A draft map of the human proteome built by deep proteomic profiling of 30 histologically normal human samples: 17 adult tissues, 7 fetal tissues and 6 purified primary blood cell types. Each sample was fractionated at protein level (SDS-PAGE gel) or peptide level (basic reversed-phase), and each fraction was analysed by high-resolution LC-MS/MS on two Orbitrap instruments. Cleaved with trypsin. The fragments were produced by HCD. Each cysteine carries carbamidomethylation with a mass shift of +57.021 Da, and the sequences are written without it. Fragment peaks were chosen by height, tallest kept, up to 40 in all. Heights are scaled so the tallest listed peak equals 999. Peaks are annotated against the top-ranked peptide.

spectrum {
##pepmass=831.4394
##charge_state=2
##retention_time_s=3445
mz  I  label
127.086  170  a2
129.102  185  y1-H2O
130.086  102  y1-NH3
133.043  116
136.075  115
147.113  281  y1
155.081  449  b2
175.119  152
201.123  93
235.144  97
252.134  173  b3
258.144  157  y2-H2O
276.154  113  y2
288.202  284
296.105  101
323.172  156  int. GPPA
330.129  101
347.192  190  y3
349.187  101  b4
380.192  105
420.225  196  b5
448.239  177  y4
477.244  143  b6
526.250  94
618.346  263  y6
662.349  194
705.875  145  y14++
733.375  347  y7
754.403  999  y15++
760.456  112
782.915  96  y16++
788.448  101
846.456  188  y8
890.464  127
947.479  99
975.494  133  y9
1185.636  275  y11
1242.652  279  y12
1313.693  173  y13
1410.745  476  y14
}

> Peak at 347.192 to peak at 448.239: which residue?
Peak-to-peak difference 101.047; matches threonine (T), residue mass 101.048.

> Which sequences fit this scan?
PGPPAGPLEIN[Deamidated]GLTAEK [very high, 99%]

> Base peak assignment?
The m/z 754.403 peak is y15++, meaning the last 15 residues (PPAGPLEINGLTAEK), charge 2+.

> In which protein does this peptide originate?
Titin (TTN, Q8WZ42), residues 26810 to 26826.

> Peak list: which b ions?
b2, b3, b4, b5 and b6.

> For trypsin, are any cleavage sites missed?
There are none.